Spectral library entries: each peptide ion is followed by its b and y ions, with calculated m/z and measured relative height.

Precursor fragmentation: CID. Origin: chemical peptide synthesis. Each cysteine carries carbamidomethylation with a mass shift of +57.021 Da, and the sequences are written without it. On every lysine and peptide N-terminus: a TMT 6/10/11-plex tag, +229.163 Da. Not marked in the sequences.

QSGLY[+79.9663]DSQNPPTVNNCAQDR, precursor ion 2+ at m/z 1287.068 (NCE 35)
418.20   2 <y3>
445.26   6 <b2>
489.24   2 <y4>
502.28   5 <b3>
587.77   2 <y10++>
615.37   9 <b4>
649.27   5 <y5>
763.32   6 <y6>
858.40   10 <b5>
877.36   31 <y7>
973.42   100 <b6>
976.43   14 <y8>
1060.45   6 <b7>
1077.47   6 <y9>
1108.46   3 <y19++>
1174.53   14 <y10>
1188.51   17 <b8>
1271.58   74 <y11>
1302.56   83 <b9>
1385.62   19 <y12>
1399.61   7 <b10>
1496.66   4 <b11>
1513.68   4 <y13>
1600.71   61 <y14>
1696.78   2 <b13>
1715.74   4 <y15>
1810.82   4 <b14>
1924.86   3 <b15>

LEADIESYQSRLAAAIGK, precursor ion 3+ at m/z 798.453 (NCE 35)
343.25   14 <b1>
344.73   2 <y5++>
376.28   9 <y1>
433.30   38 <y2>
472.30   27 <b2>
543.33   9 <b3>
546.38   25 <y3>
558.36   5 <y9++>
617.42   27 <y4>
622.39   7 <y10++>
658.36   100 <b4>
688.46   27 <y5>
703.92   5 <y11++>
747.44   73 <y12++>
759.49   23 <y6>
761.39   32 <b11++>
771.45   21 <b5>
811.96   9 <y13++>
817.93   2 <b12++>
853.45   18 <b13++>
868.50   79 <y14++>
872.58   25 <y7>
888.97   9 <b14++>
900.49   46 <b6>
924.49   14 <b15++>
961.53   57 <y16++>
981.03   25 <b16++>
987.52   11 <b7>
1009.54   12 <b17++>
1026.05   25 <y17++>
1150.58   5 <b8>
1278.64   7 <b9>
1365.67   2 <b10>

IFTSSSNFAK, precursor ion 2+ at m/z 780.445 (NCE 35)
343.25   54 <b1>
376.28   37 <y1>
447.31   29 <y2>
490.32   41 <b2>
591.37   29 <b3>
594.38   22 <y3>
609.32   1 <y9++>
678.40   19 <b4>
708.42   23 <y4>
765.43   21 <b5>
795.46   25 <y5>
852.47   10 <b6>
882.49   35 <y6>
966.51   22 <b7>
969.52   54 <y7>
1070.57   58 <y8>
1113.58   24 <b8>
1184.61   27 <b9>
1217.64   100 <y9>

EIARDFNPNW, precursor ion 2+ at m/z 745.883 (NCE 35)
319.14   2 <y2>
359.21   10 <b1>
407.73   11 <b5++>
416.19   13 <y3>
472.30   4 <b2>
474.72   1 <y7++>
530.24   6 <y4>
538.29   19 <b7++>
543.33   3 <b3>
586.82   15 <b8++>
643.84   100 <b9++>
677.30   2 <y5>
699.44   3 <b4>
814.46   18 <b5>
948.43   2 <y7>
961.53   4 <b6>
1019.47   5 <y8>
1075.57   21 <b7>
1132.55   8 <y9>
1286.67   3 <b9>

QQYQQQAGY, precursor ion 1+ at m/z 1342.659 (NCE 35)
486.29   15 <b2>
649.35   22 <b3>
777.41   40 <b4>
905.47   54 <b5>
985.44   2 <y8>
1033.53   100 <b6>
1104.56   98 <b7>
1161.58   47 <b8>

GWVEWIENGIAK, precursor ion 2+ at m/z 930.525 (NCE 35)
287.19   9 <b1>
376.28   29 <y1>
447.31   40 <y2>
473.27   43 <b2>
560.40   8 <y3>
572.34   38 <b3>
617.42   28 <y4>
701.38   100 <b4>
731.46   48 <y5>
860.50   65 <y6>
887.46   68 <b5>
973.59   53 <y7>
1000.55   50 <b6>
1129.59   44 <b7>
1159.67   65 <y8>
1243.63   19 <b8>
1288.71   43 <y9>
1300.65   21 <b9>
1387.78   23 <y10>
1413.74   27 <b10>
1484.77   21 <b11>
1573.86   6 <y11>

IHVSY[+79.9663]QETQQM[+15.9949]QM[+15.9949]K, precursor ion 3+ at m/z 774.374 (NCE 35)
240.66   1 <b2++>
262.16   1 <y2++>
290.19   1 <b3++>
326.19   5 <y3++>
333.71   1 <b4++>
343.25   5 <b1>
376.28   44 <y1>
399.71   8 <y4++>
455.23   13 <b5++>
463.74   12 <y5++>
480.31   4 <b2>
519.25   15 <b6++>
523.31   24 <y2>
527.76   11 <y6++>
578.29   13 <y7++>
579.38   4 <b3>
583.78   13 <b7++>
634.30   22 <b8++>
642.81   14 <y8++>
651.37   49 <y3>
666.41   6 <b4>
698.33   54 <b9++>
706.84   22 <y9++>
762.36   100 <b10++>
798.41   26 <y4>
828.35   10 <y10++>
835.88   49 <b11++>
871.87   3 <y11++>
899.91   40 <b12++>
909.44   12 <b5>
921.40   4 <y12++>
926.46   20 <y5>
973.42   23 <b13++>
989.93   5 <y13++>
1037.50   38 <b6>
1054.52   7 <y6>
1155.57   5 <y7>
1166.54   15 <b7>
1267.59   7 <b8>
1284.61   2 <y8>
1395.65   12 <b9>
1523.71   5 <b10>